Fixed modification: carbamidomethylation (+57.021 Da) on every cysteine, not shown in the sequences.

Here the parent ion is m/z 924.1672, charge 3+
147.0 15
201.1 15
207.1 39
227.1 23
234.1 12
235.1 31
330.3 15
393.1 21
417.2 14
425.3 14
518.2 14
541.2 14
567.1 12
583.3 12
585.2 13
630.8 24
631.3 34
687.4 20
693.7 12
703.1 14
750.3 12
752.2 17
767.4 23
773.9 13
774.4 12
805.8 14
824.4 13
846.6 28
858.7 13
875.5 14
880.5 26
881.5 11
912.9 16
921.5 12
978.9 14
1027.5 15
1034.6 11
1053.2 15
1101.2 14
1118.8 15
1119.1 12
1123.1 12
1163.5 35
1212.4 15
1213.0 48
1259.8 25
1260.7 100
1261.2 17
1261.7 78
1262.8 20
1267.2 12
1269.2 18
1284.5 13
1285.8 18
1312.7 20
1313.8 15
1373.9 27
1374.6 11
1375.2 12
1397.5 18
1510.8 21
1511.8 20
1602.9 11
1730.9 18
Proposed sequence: FSISTDYNLKDILPELGIKEIFSK
P(correct): 99%
Other possibilities: none in contention
Modified residues: none
Chemical formula: C129H204N28O39
Matched intensity: 40%
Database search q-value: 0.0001
Species: Mus musculus
Precursor neutral mass: 2769.480 Da
Order not shown by the fragments: F1-S2, S4-K10, G17-F22
Peak assignments:
- 147.0: y1
- 207.1: a2
- 234.1: y2
- 235.1: b2
- 330.3: b3-H2O
- 417.2: b4-H2O
- 518.2: y9++ or b5-H2O
- 585.2: b10++
- 631.3: y11++
- 687.4: y12++
- 875.5: y23+++ or b23+++
- 921.5: y8
- 1034.6: y9
- 1163.5: y10
- 1212.4: y21++
- 1260.7: y11
- 1284.5: b11
- 1312.7: b23++ or y23++
- 1373.9: y12
- 1397.5: b12
- 1510.8: b13
- 1511.8: b13 isotope

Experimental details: The sample originates from Mus musculus. Proteins were cut into peptides with trypsin. Fragment masses are of low resolution, good to about 0.5 m/z.